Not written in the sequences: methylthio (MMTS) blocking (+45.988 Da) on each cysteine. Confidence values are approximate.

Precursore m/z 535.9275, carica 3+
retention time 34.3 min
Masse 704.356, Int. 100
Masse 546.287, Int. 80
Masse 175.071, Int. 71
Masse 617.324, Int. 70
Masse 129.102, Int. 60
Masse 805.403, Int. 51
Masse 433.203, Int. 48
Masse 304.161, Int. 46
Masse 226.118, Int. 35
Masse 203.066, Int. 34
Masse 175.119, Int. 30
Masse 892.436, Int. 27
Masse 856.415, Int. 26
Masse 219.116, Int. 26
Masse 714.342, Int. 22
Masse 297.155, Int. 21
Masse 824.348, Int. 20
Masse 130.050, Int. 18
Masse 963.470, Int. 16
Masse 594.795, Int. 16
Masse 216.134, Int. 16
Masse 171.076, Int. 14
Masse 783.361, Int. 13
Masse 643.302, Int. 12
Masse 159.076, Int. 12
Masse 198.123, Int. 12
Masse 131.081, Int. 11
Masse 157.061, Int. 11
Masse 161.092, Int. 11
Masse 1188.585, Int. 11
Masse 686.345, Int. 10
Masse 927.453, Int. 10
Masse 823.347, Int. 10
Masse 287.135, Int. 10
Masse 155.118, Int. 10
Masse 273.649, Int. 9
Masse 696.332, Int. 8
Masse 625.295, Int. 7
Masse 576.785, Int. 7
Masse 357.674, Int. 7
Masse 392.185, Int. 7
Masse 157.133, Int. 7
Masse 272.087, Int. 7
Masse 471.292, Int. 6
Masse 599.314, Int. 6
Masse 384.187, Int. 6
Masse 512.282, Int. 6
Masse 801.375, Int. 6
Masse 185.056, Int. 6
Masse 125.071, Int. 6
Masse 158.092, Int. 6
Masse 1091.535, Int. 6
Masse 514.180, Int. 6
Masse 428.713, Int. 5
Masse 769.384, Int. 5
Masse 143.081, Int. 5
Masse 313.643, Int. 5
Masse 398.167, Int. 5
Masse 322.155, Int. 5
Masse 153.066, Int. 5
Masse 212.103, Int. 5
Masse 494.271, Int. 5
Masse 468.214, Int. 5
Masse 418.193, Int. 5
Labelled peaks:
- 131.081: int. AS-28
- 158.092: y1-17
- 159.076: int. AS
- 175.071: a2
- 175.119: y1
- 185.056: b2-18
- 198.123: int. PQ-28
- 203.066: b2
- 216.134: int. SK
- 226.118: int. PQ
- 272.087: b3-18
- 273.649: y4^2+
- 287.135: y2-17
- 297.155: int. PQA
- 304.161: y2
- 313.643: b6-17^2+
- 322.155: b6^2+
- 357.674: b7^2+
- 384.187: int. PQAS
- 392.185: b8-18^2+
- 418.193: b4
- 433.203: y3
- 546.287: y4
- 594.795: y11^2+
- 599.314: y5-18
- 617.324: y5
- 625.295: b6-18
- 643.302: b6
- 686.345: y6-18
- 696.332: b7-18
- 704.356: y6
- 714.342: b7
- 783.361: b8-18
- 801.375: b8
- 805.403: y7
- 892.436: y8
- 963.470: y9
- 1091.535: y10
- 1188.585: y11
Likeliest peptide: DSSKPQASTSALEER
Reliability: 0.99
Explained intensity: 75%; Bonds covered: 12 of 14; From protein: SART-1 family protein DOT2 (AXG93_4776s1070, A0A176VUA6); Position in protein: 279-293; Measured neutral mass: 1604.761 Da; Order not fixed by the main ion series: D1-S2, S3-K4

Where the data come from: Sample origin: Marchantia polymorpha. Enzymatic digestion was performed using trypsin. Which instrument and fragmentation? Orbitrap Exploris 480 and HCD.